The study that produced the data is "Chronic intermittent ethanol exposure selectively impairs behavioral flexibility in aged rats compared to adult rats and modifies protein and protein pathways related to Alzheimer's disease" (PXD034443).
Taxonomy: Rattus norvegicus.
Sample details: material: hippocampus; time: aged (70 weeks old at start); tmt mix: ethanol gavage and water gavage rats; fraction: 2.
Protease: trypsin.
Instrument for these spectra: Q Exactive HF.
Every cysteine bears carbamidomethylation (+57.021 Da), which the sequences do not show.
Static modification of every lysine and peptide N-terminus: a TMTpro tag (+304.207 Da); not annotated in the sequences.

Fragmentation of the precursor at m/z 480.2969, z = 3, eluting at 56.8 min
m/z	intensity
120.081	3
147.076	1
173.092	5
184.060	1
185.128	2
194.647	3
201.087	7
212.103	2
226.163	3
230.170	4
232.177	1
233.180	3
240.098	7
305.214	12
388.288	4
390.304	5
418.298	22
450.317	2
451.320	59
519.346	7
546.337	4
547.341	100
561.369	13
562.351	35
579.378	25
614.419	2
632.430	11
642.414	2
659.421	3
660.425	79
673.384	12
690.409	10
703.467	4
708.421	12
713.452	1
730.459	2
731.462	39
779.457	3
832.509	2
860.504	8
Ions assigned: 451.320 y1, 226.163 y1++, 579.378 y2, 708.421 y3, 779.457 y4, 418.298 b1, 547.341 b2, 660.425 b3, 731.462 b4, 860.504 b5, 561.369 y2-H2O, 562.351 y2-NH3, 690.409 y3-H2O, 642.414 b3-H2O, 713.452 b4-H2O, 390.304 a1, 519.346 a2, 632.430 a3, 703.467 a4, 832.509 a5, 173.092 int AE-CO, 185.128 int LA, 201.087 int AE, 305.214 tag ion
Possible identities:
1. LELAEQK	0.99
Mods: only the fixed ones | Theoretical neutral mass: 1437.8688 Da | Share of listed intensity explained: 89% | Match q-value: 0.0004 | Observed mass: 1437.869 Da